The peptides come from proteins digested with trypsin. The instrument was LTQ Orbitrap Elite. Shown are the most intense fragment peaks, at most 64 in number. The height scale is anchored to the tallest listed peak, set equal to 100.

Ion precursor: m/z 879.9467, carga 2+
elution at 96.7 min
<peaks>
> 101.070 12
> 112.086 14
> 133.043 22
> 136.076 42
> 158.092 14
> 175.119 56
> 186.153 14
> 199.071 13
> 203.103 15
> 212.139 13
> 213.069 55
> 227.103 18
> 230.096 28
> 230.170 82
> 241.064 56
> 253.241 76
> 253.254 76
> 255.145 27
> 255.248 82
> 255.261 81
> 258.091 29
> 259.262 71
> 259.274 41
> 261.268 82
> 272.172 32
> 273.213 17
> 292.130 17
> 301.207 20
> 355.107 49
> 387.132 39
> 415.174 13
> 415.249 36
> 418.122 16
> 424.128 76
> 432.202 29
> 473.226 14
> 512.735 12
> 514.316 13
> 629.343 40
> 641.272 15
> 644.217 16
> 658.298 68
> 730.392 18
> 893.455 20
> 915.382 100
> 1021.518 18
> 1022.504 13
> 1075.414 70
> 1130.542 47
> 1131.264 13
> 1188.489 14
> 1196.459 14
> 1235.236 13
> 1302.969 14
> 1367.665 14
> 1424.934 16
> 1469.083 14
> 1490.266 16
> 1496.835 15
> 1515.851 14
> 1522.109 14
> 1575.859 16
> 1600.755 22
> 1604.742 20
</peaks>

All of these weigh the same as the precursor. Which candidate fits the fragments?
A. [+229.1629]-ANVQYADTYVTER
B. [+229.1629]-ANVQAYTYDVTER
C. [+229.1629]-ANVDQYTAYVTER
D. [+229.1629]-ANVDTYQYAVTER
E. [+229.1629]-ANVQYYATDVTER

Chosen: D ([+229.1629]-ANVDTYQYAVTER). The counts of b and y ions that match are 4 for A, 4 for B, 7 for C, 9 for D and 4 for E.

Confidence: confident
Matched peaks:
  101.070 imm Q
  112.086 imm R-NH3
  136.076 imm Y
  158.092 y1-NH3
  175.119 y1
  230.170 tag ion
  273.213 a1
  301.207 b1
  415.249 b2
  514.316 b3
  629.343 b4
  730.392 b5
  893.455 b6
  1021.518 b7
  1130.542 y9